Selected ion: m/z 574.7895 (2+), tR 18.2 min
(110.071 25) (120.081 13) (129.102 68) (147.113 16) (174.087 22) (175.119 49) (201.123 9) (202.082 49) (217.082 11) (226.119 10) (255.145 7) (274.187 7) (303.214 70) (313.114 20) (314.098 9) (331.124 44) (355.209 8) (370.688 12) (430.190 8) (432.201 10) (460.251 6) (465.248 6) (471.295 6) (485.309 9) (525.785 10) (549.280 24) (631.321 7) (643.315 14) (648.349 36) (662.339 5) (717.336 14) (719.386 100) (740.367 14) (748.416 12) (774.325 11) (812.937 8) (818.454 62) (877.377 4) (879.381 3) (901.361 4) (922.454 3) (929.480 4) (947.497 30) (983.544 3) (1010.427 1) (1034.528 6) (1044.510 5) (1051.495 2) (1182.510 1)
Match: NSEVAVMDKR
Conf.: very high
Modified residues: none; Precursor error: -1.0 ppm; Matched intensity: 64%; Bonds covered: 8 of 9; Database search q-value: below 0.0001; Protein match: Apoptosis-stimulating of p53 protein 2 (TP53BP2, Q13625); Position in protein: 295-304; Organism: Homo sapiens
Identified fragments: 174.087 a2; 175.119 y1; 202.082 b2; 217.082 int SE; 303.214 y2; 313.114 b3-H2O; 314.098 b3-NH3; 331.124 b3; 430.190 b4; 465.248 y8-H2O++; 549.280 y4; 631.321 y5-NH3; 648.349 y5; 719.386 y6; 818.454 y7; 929.480 y8-H2O; 947.497 y8; 1034.528 y9

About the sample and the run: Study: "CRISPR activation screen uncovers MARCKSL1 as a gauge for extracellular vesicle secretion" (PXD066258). The sample comes from Homo sapiens. Enzyme: trypsin. Peptides were fragmented with HCD.